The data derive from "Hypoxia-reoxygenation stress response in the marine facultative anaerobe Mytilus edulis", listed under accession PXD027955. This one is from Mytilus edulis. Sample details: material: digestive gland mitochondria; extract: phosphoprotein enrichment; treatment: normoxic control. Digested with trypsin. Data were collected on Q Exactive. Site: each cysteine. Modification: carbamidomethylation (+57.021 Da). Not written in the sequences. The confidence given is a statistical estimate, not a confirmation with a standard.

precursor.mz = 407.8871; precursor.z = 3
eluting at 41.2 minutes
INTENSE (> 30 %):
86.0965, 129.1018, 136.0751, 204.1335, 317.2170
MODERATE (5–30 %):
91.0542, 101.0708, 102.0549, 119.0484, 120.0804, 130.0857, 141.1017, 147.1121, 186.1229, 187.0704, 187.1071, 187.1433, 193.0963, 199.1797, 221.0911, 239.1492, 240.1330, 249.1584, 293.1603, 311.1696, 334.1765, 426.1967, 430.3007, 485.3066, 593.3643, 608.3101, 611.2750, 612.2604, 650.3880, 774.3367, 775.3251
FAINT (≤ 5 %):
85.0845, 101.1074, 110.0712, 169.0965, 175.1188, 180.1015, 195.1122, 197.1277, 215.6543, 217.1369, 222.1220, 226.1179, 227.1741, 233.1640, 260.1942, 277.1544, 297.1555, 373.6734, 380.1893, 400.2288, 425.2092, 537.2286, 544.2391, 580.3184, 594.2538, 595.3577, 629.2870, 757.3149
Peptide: QKADEGYLIGK (0.99)
PTMs: none
Elemental formula: C54H88N14O18
Monoisotopic mass: 1220.6401 Da
Explained intensity: 84%
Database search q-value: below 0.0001
Protein's organism: Mytilus edulis
Residues the ladder does not order: Q1-E5
Assignments: Imm-Y (136.0751), y2 (204.1335), Imm-L/I (86.0965), y1-H2O (129.1018), y3 (317.2170), y4 (430.3007), y1 (147.1121), y1-NH3 (130.0857), b4-NH3 (426.1967), y2-H2O (186.1229), int. LI-CO (199.1797), b2-NH3 (240.1330), Imm-E (102.0549), int. GY-CO (193.0963), b6-H2O (611.2750), a1 (101.0708), b6-NH3 (612.2604), int. GYL (334.1765), int. YL-CO (249.1584), b7-H2O (774.3367), y2-NH3 (187.1071), y5 (593.3643), b3-NH3 (311.1696), int. AD (187.0704), b2-H2O++ (120.0804), b7-NH3 (775.3251), b2-H2O (239.1492), int. GY (221.0911), y6 (650.3880), b4-H2O (425.2092), int. LI (227.1741), int. YL (277.1544), b6 (629.2870), Imm-K (101.1074), y4++ (215.6543)